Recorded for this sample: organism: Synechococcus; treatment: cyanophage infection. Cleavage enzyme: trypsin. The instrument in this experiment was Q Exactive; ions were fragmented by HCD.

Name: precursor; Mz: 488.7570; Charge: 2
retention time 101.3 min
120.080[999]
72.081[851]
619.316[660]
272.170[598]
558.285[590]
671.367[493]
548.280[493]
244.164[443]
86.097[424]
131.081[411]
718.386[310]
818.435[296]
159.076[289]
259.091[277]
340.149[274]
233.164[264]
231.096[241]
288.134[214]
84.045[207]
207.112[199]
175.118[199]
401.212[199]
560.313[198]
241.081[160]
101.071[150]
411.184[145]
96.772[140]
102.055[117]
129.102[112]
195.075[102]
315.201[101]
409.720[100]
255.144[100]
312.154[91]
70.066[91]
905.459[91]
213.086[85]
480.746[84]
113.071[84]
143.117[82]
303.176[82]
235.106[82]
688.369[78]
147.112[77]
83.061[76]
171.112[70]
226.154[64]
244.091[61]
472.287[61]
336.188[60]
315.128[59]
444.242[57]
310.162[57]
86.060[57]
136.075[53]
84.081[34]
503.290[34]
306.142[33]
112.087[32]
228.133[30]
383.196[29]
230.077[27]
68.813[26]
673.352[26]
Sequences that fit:
1) ASFINEAPK (near certain)
Chemical formula: C44H69N11O14
Calculated mass: 975.5025 Da
Share of listed intensity explained: 49%
Bonds covered: 8 of 8
Measured neutral mass: 975.499 Da
Peak annotations:
| m/z | ion |
|---|---|
| 147.112 | y1 |
| 244.164 | y2 |
| 315.201 | y3 |
| 444.242 | y4 |
| 558.285 | y5 |
| 671.367 | y6 |
| 336.188 | y6^2 |
| 818.435 | y7 |
| 409.720 | y7^2 |
| 905.459 | y8 |
| 159.076 | b2 |
| 306.142 | b3 |
| 129.102 | y1-18 |
| 226.154 | y2-18 |
| 288.134 | b3-18 |
| 401.212 | b4-18 |
| 131.081 | a2 |
| 207.112 | int. SF-28 |
| 228.133 | int. IN |
| 235.106 | int. SF |
| 244.091 | int. NE |
| 315.128 | int. NEA |
| 70.066 | immonium P |
| 84.045 | immonium E-18 |
| 84.081 | immonium K-17 |
| 86.097 | immonium L/I |
| 102.055 | immonium E |
| 120.080 | immonium F |